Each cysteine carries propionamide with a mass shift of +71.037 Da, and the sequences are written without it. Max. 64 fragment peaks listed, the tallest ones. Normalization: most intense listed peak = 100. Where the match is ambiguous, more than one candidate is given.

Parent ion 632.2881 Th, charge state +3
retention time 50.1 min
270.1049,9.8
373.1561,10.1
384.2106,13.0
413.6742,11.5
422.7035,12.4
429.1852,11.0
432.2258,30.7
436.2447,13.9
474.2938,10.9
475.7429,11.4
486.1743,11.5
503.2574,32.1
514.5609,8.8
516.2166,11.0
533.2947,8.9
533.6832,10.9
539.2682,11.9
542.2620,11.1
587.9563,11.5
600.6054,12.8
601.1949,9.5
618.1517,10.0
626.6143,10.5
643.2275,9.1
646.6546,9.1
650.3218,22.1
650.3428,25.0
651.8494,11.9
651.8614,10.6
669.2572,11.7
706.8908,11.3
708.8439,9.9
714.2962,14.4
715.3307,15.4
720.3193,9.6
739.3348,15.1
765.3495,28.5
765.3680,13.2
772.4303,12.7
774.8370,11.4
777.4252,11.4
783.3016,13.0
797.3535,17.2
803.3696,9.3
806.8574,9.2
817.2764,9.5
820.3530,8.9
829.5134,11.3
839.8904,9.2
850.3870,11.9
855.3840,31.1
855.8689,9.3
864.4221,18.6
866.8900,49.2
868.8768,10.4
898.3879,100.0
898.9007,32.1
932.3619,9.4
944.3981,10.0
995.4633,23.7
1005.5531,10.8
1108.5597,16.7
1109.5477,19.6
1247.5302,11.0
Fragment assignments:
y3 +QER	432.23
y4 +A	503.26
y5 +F	650.32
y6 +D	765.35
y7 +V	864.42
y8 +M	995.46
y9 +L	1108.56
y13^2+	797.35
y15^2+ +SD	898.39
b9^2+	516.22
parent-17^3+	626.61
NM(+15.99)SH internal	486.17
First choice: VSDNM(+15.99)SHLMVDFAQER, probability 0.98
PTMs: oxidation on M5 | Error: +4.0 ppm | Backbone bonds with an ion: 9 of 15 | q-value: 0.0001 | From protein: Fibronectin type III and SPRY domain-containing protein 1 (FSD1, Q9BTV5) | Position in protein: 138-153 | Residues whose order the peaks leave open: S2-D3, N4-H7, Q14-R16

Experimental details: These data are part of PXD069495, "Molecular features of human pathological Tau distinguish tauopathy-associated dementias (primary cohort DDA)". The sample material stems from Homo sapiens. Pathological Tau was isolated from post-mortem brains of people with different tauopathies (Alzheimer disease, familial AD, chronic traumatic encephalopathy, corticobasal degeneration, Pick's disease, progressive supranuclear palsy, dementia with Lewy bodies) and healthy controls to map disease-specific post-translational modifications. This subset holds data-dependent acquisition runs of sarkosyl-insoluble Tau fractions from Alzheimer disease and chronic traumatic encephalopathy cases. Conditions of this sample: material: cerebral cortex; clinical group: Alzheimer disease; extract: sarkosyl-insoluble fraction. Peptides were produced with trypsin as the protease. Acquisition instrument: timsTOF Pro.